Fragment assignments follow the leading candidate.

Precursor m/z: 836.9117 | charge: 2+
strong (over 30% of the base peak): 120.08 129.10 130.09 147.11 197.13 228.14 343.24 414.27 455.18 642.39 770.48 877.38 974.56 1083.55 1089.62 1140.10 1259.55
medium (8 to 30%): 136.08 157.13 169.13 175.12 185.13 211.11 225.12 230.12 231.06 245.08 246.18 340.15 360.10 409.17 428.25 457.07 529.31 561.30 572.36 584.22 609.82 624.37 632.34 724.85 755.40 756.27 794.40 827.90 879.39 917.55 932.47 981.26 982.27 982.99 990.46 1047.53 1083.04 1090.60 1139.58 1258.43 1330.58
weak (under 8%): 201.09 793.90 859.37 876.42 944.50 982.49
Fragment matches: 147.11 is y1, 246.18 is y2, 343.24 is y3, 414.27 is y4, 529.31 is y5, 642.39 is y6, 770.48 is y7, 917.55 is y8, 974.56 is y9, 609.82 is y11^2, 724.85 is y13^2, 225.12 is b2, 340.15 is b3, 455.18 is b4, 584.22 is b5, 756.27 is b7, 1259.55 is b11, 1330.58 is b12, 129.10 is y1-18, 130.09 is y1-17, 624.37 is y6-18, 197.13 is a2, 827.90 is p-18^2, 231.06 is int DD, 245.08 is int DE, 360.10 is int DDE, 428.25 is int KLDA, 120.08 is Imm-F
Top candidate: (pyro)-QIDDEDGFKLDAPVK
Estimated confidence: very high, 99%
Other possibilities: none close
Modified residues: cyclisation to pyroglutamate on the N-terminus; Formula: C74H113N17O27; Calculated monoisotopic mass: 1671.7992 Da; Error: +5.8 ppm; Matched intensity: 58%; Precursor neutral mass: 1671.809 Da; Stretches of unproven order: Q1-I2

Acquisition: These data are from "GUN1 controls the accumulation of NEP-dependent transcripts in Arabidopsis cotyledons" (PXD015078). Organism: Arabidopsis thaliana. Recorded for this sample: strain: Col-0; genotype: wild type; material: seedlings (cotyledons); treatment: none (no lincomycin); time: 6 days after sowing; extract: soluble protein fraction. Proteins were proteolysed with trypsin. The data come from Q Exactive.